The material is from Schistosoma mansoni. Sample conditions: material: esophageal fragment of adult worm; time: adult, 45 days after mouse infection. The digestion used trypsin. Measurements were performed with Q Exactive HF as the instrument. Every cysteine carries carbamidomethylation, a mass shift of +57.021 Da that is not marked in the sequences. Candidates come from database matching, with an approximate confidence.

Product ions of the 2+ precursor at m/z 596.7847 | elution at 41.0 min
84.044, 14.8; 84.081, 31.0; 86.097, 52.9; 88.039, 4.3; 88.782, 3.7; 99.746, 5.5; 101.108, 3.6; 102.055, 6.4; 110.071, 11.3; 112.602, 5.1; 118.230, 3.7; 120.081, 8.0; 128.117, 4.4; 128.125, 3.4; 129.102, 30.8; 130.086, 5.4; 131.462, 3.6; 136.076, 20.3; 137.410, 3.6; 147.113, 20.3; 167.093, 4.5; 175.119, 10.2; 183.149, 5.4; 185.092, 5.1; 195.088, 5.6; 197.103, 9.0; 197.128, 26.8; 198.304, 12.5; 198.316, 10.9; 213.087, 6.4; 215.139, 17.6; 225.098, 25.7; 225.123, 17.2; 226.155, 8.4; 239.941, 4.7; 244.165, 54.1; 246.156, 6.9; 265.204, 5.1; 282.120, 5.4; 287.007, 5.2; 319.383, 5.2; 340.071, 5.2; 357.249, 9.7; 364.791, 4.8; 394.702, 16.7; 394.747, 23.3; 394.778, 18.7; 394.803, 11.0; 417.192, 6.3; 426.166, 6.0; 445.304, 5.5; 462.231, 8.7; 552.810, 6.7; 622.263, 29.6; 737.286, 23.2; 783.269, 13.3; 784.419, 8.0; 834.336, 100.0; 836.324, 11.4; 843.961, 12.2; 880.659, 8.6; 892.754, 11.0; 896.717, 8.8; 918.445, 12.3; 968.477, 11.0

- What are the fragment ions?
  147.11 (y(1) +K), 244.17 (y(2) +P), 357.25 (y(3) +L), 968.48 (y(8)), 225.10 (b(2) +SH), 282.12 (b(3) +G), 836.32 (b(7)), 129.10 (y(1)-H2O), 130.09 (y(1)-NH3), 226.16 (y(2)-H2O), 197.10 (a(2)), 426.17 (int(YFD)), 84.04 (E-H2O immonium), 84.08 (K-NH3 immonium), 86.10 (L/I immonium), 88.04 (D immonium), 101.11 (K immonium), 102.06 (E immonium), 110.07 (H immonium), 120.08 (F immonium), 136.08 (Y immonium)

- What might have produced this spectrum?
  {"SHGEYFDLPK": "99%"}